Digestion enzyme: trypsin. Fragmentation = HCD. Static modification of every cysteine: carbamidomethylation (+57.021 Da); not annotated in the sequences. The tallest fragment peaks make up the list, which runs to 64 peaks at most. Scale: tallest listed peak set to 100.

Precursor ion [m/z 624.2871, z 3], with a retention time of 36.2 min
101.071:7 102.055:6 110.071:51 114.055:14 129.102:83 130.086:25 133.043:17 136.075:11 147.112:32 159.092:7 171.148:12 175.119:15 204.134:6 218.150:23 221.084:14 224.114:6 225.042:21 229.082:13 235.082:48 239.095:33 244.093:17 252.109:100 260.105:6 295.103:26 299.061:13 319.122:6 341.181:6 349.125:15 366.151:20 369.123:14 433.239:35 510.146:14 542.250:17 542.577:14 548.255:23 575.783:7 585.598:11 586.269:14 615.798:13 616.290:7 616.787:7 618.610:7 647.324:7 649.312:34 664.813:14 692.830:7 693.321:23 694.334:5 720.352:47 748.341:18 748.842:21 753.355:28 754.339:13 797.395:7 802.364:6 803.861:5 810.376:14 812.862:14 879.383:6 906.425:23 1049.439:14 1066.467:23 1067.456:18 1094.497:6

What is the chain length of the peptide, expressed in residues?
16 residues long.

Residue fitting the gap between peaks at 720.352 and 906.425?
For a gap of 186.073, the match is tryptophan (W), with residue mass 186.079.

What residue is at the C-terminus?
K, that is, lysine.

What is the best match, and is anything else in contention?
NHNPDKVCWATN[Deamidated]SQAK
Match confidence: fairly high
Other possibilities: none found

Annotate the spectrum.
- 147.112: y1
- 218.150: y2
- 433.239: y4
- 649.312: y6
- 720.352: y7
- 906.425: y8
- 1066.467: y9
- 753.355: y13++
- 810.376: y14++
- 586.269: y15+++
- 252.109: b2
- 366.151: b3
- 129.102: y1-H2O
- 130.086: y1-NH3
- 1049.439: y9-NH3
- 235.082: b2-NH3
- 349.125: b3-NH3
- 224.114: a2
- 618.610: p-NH3+++
- 260.105: internal VC
- 341.181: internal PDK
- 101.071: Imm-Q
- 110.071: Imm-H
- 133.043: Imm-C(cam)
- 159.092: Imm-W